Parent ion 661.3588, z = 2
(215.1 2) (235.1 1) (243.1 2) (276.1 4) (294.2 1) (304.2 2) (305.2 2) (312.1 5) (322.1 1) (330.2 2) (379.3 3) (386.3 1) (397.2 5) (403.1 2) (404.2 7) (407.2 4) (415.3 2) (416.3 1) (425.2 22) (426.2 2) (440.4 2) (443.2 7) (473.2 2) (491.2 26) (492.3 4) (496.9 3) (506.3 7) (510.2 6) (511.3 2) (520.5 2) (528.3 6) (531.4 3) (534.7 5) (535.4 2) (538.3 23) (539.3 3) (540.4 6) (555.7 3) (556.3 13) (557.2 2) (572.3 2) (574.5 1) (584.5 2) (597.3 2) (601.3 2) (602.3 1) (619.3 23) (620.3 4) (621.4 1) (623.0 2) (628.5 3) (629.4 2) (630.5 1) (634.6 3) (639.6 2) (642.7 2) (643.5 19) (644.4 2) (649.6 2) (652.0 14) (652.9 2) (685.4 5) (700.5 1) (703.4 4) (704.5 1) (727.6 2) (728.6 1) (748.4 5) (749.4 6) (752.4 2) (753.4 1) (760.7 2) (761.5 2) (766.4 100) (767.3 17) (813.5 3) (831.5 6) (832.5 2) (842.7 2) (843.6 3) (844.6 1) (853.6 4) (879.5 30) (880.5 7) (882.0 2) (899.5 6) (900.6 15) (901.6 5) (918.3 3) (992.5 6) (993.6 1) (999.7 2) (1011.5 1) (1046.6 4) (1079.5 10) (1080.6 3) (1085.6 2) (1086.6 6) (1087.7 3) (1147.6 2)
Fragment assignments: 276.1 = y2 +TR | 404.2 = y3 +Q | 491.2 = y4 +S | 619.3 = y5 +Q | 766.4 = y6 +F | 879.5 = y7 +I | 992.5 = y8 +L | 1079.5 = y9 +S | 540.4 = y9++ | 443.2 = b4 | 556.3 = b5 +I | 703.4 = b6 +F | 831.5 = b7 +Q | 1046.6 = b9 +SQ | 1147.6 = b10 +T | 748.4 = y6-H2O | 749.4 = y6-NH3 | 312.1 = b3-H2O | 425.2 = b4-H2O | 538.3 = b5-H2O | 685.4 = b6-H2O | 813.5 = b7-H2O | 900.6 = b8-H2O | 215.1 = a2 | 415.3 = a4 | 528.3 = a5 | 652.0 = parent-H2O++ | 426.2 = b4-H2O iso1 | 492.3 = y4 iso1 | 539.3 = b5-H2O iso1 | 557.2 = b5 iso1 | 620.3 = y5 iso1 | 704.5 = b6 iso1 | 767.3 = y6 iso1 | 832.5 = b7 iso1 | 880.5 = y7 iso1 | 901.6 = b8-H2O iso1 | 993.6 = y8 iso1 | 1080.6 = y9 iso1
Potential peptides: {"ELSLIFQSQTR": "99%"}
Modifications: none; Monoisotopic mass: 1320.7038 Da; Error: -0.5 ppm; Intensity explained: 71%; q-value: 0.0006; Observed mass: 1320.703 Da; Order not shown by the fragments: E1-L2

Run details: Proteins were subjected to digestion with trypsin. MS2 spectra: CID, acquired on LTQ Orbitrap Velos. Fragment tolerance: 0.5 m/z.